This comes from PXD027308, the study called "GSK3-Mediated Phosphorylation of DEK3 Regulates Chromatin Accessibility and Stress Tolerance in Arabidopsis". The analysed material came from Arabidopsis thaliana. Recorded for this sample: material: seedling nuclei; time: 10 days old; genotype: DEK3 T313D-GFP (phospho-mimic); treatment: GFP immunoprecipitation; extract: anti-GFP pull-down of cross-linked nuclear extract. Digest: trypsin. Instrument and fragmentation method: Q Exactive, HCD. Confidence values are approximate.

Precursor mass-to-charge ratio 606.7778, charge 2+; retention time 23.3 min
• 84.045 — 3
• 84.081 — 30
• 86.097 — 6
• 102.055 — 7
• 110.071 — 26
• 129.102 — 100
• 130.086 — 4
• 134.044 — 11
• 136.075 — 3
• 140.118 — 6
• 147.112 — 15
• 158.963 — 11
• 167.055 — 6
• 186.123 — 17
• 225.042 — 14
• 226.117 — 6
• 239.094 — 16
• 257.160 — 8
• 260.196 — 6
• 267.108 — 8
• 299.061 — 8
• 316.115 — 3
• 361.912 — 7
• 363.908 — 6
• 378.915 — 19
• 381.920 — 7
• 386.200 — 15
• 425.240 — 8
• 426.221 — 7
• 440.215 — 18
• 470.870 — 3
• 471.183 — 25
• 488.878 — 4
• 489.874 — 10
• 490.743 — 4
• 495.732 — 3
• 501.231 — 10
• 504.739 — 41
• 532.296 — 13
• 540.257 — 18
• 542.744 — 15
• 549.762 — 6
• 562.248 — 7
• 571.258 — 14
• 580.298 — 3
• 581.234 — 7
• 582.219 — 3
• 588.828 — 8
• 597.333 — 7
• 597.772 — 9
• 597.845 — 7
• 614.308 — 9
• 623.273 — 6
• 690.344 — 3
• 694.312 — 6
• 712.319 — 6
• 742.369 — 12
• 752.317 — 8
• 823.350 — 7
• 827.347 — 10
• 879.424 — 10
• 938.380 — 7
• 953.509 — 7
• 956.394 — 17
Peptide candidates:
1. AGKEDIQHEAD	0.99
Calculated monoisotopic mass: 1211.5418 Da
Mass error: -0.7 ppm
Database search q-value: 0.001
Residues the ladder does not order: none
Peak assignments: 134.044 y(1); 471.183 y(4); 712.319 y(6); 827.347 y(7); 956.394 y(8); 542.744 y(9)^2; 571.258 y(10)^2; 257.160 b(3); 386.200 b(4); 501.231 b(5); 614.308 b(6); 742.369 b(7); 879.424 b(8); 440.215 b(8)^2; 504.739 b(9)^2; 540.257 b(10)^2; 316.115 y(3)-H2O; 581.234 y(5)-H2O; 582.219 y(5)-NH3; 694.312 y(6)-H2O; 938.380 y(8)-H2O; 562.248 y(10)-H2O^2; 495.732 b(9)-H2O^2; 597.772 p-H2O^2; 186.123 int. GK; 267.108 int. HE; 84.045 imm(E-H2O); 84.081 imm(K-NH3); 86.097 imm(L/I); 102.055 imm(E); 110.071 imm(H)